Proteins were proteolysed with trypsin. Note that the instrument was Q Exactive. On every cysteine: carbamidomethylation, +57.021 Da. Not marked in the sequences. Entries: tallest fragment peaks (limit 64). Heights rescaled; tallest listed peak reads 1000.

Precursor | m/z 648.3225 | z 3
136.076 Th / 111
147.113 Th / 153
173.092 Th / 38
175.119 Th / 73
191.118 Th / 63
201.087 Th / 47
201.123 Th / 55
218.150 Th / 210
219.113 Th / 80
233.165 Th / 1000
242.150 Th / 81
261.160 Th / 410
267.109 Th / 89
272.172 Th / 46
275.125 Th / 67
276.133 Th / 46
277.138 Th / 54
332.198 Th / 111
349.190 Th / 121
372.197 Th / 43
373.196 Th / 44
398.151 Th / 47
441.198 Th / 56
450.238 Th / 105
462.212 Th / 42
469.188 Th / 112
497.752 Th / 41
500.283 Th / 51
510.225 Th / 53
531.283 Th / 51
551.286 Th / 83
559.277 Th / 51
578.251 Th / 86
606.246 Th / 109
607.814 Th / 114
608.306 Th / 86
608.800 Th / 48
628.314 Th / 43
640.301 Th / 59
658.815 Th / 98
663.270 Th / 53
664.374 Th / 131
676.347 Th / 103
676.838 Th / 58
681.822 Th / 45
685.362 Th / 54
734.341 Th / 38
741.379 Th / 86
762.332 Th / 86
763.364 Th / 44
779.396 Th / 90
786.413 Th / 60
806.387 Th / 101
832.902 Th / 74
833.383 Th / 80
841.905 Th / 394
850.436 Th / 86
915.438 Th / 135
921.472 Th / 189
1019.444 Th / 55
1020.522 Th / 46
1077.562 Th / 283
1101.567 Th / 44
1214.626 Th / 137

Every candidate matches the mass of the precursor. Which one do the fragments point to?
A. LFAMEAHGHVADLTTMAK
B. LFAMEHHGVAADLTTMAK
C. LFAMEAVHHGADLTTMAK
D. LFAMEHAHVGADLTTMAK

Choose B, LFAMEHHGVAADLTTMAK.

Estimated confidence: near certain, 99%
Labelled peaks: {"a2": 233.165, "b2": 261.160, "y16(2+)": 841.905, "y11": 1077.562, "y2": 218.150, "y9": 921.472, "y1": 147.113, "y12": 1214.626, "y17(2+)": 915.438, "y6": 664.374, "y3": 349.190, "y12(2+)": 607.814, "int(AMEH)": 469.188, "b3": 332.198, "y4": 450.238, "y13(2+)": 676.347, "y15(2+)": 806.387, "y7": 779.396, "int(EH)": 267.109, "y8": 850.436, "y5": 551.286, "int(VAA)": 242.150, "int(FA)": 219.113, "y16-18(2+)": 832.902, "int(HH)": 275.125, "int(FA-28)": 191.118, "b12(2+)": 640.301, "y2-17": 201.123, "int(MEH)": 398.151, "b8(2+)": 462.212}